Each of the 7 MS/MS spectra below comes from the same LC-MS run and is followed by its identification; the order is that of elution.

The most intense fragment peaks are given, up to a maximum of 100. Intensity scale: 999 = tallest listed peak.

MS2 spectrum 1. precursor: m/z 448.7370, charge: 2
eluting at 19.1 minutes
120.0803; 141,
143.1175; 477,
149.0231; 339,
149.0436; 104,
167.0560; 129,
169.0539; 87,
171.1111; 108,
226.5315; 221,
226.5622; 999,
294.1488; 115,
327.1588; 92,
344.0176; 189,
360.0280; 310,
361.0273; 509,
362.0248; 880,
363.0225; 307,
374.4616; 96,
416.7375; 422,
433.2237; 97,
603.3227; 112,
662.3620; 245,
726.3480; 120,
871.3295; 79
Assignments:
294.1488 → y2 +M(+15.99)K
726.3480 → y5 +FRE
171.1111 → b2 +GL
603.3227 → b5 +FRE
662.3620 → y5-CH4SO
143.1175 → a2
416.7375 → parent-CH4SO++
120.0803 → immonium F
Top candidate: GLFREM(+15.99)K [fairly confident, 85%]
Modifications: oxidation on M6
Precursor neutral mass: 895.459 Da
Order not shown by the fragments: G1-L2, F3-E5, M6-K7

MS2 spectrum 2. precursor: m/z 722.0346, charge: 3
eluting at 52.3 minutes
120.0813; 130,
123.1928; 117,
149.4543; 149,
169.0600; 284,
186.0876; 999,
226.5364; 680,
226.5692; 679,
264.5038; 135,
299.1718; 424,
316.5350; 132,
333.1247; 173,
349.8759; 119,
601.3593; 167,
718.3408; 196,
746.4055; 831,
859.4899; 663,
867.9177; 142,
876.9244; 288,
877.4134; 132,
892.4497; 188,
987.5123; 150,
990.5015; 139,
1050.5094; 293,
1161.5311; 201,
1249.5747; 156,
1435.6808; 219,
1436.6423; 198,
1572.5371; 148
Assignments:
892.4497 → y8
1050.5094 → y10 +GT
1435.6808 → y14
718.3408 → y14++
876.9244 → y17++ +AFV
186.0876 → b2 +GQ
299.1718 → b3 +L
1161.5311 → y11-NH3
867.9177 → y17-H2O++
169.0600 → b2-NH3
120.0813 → immonium F
Top candidate: GQLIAFVGEAQGTGTSQDKEK [fairly confident, 90%]
Modifications: none
Precursor neutral mass: 2163.082 Da
Order not shown by the fragments: G1-Q2, A5-V7, G8-Q11, G12-T13, G14-K21

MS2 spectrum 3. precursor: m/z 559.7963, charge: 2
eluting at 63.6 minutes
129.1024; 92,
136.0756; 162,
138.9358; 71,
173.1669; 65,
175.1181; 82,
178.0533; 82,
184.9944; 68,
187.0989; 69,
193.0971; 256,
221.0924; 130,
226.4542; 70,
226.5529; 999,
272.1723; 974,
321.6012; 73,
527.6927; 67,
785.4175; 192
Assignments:
175.1181 → y1 +R
272.1723 → y2 +P
785.4175 → y7
221.0924 → b2 +GY
193.0971 → a2
136.0756 → immonium Y
Top candidate: GYIDAVIDPR [fairly confident, 90%]
Modifications: none
Precursor neutral mass: 1117.578 Da
Order not shown by the fragments: G1-Y2, D4-D8

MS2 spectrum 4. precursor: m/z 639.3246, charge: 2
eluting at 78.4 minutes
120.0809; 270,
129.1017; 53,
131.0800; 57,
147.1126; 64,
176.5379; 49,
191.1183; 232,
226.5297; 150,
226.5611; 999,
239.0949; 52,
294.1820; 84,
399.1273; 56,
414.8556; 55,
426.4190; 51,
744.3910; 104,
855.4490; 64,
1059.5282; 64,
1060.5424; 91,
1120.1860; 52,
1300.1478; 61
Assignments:
147.1126 → y1 +K
294.1820 → y2 +F
744.3910 → y6
1059.5282 → y9 +SDI
129.1017 → y1-H2O
191.1183 → a2
120.0809 → immonium F
Top candidate: AFSDISTYVFK [fairly confident, 90%]
Modifications: none
Precursor neutral mass: 1276.635 Da
Order not shown by the fragments: A1-F2, S3-I5, S6-V9

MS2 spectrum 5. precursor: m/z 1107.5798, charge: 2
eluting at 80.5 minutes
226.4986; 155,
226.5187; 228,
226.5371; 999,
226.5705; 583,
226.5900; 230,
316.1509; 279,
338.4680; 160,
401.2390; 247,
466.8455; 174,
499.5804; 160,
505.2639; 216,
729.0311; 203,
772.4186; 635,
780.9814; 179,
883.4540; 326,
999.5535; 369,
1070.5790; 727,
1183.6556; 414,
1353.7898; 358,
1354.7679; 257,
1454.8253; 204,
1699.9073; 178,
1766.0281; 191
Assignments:
505.2639 → y4
772.4186 → y7 +GPL
999.5535 → y9 +VQ
1070.5790 → y10 +A
1183.6556 → y11 +I
1353.7898 → y13 +GL
1454.8253 → y14 +T
316.1509 → b3 +LSD
883.4540 → y8-NH3
Top candidate: LSDISDETGLIAVQGPLTQEK [fairly confident, 90%]
Modifications: none
Precursor neutral mass: 2213.145 Da
Order not shown by the fragments: L1-D3, I4-E7, G9-L10, V13-Q14, G15-L17, T18-K21

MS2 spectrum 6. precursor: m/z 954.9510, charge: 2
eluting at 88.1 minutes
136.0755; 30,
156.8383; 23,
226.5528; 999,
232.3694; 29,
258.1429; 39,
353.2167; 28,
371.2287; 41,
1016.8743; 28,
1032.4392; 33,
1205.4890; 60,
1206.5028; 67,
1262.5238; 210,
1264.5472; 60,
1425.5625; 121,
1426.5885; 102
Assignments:
1205.4890 → y9
1262.5238 → y10 +G
1425.5625 → y11 +Y
371.2287 → b4
353.2167 → b4-H2O
258.1429 → int(SLG)
136.0755 → immonium Y
1206.5028 → y9 13C
Top candidate: LSLGLYGPC(+57.02)WSYYSSR [fairly confident, 90%]
Modifications: carbamidomethylation on C9
Precursor neutral mass: 1907.887 Da
Order not shown by the fragments: L1-G4, P8-R16

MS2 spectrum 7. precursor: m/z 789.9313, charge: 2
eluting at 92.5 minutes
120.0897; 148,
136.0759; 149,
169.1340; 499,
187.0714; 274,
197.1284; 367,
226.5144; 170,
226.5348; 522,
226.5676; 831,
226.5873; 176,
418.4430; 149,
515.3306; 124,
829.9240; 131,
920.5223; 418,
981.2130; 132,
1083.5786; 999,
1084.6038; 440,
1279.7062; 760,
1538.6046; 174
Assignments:
515.3306 → y4
920.5223 → y7 +EYI
1083.5786 → y8 +Y
1279.7062 → y10 +PV
187.0714 → b2 +EG
169.1340 → int(PV-CO)
197.1284 → int(PV)
136.0759 → immonium Y
Top candidate: EGIPVYEYILINR [fairly confident, 90%]
Modifications: none
Precursor neutral mass: 1577.848 Da
Order not shown by the fragments: E1-G2, P4-V5, E7-I9, L10-R13

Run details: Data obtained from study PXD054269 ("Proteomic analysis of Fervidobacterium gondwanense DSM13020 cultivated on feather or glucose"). The analysed material came from Fervidobacterium gondwanense DSM 13020. Conditions of this sample: strain: DSM 13020; genome: CP126501. The protease here was trypsin. Which instrument? Orbitrap Exploris 480.